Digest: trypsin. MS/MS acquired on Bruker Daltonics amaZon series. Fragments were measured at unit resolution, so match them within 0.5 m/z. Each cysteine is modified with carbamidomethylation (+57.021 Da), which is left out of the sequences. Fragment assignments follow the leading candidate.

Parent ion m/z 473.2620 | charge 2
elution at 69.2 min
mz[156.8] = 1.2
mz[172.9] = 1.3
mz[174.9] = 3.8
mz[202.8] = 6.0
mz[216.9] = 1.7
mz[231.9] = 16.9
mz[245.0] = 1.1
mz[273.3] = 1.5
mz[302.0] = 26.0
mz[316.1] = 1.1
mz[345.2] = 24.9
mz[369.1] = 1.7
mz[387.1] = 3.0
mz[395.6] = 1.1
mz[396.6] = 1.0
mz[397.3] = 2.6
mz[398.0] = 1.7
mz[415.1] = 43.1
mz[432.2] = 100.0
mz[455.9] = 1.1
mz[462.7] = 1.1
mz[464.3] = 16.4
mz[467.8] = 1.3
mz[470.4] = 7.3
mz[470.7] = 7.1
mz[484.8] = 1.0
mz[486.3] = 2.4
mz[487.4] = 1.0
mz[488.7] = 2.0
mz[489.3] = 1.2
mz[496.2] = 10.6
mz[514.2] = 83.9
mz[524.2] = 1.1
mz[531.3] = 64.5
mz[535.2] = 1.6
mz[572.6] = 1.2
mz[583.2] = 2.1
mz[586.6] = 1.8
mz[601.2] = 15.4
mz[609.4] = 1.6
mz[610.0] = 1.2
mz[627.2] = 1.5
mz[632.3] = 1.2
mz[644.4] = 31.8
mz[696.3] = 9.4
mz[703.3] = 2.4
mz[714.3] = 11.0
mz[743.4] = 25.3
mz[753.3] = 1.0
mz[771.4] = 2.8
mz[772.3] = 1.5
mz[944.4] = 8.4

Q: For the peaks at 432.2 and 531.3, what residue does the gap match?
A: Spacing 99.1 -> valine (V), residue mass 99.1.

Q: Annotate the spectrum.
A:
- y(2), 231.9
- y(3), 345.2
- y(4), 432.2
- y(5), 531.3
- y(6), 644.4
- y(7), 743.4
- b(3), 302.0
- b(4), 415.1
- b(5), 514.2
- b(6), 601.2
- b(7), 714.3
- b(8), 771.4
- b(4)-H2O, 397.3
- b(5)-H2O, 496.2
- b(6)-H2O, 583.2
- b(7)-H2O, 696.3
- a(4), 387.1
- a(5), 486.3
- prec-H2O 2+, 464.3
- b(8) M+1, 772.3

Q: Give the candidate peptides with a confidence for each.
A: SDVLVSIGR
Estimated probability: 0.99

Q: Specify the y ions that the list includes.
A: y2, y3, y4, y5, y6 and y7.

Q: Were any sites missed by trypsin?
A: No, none.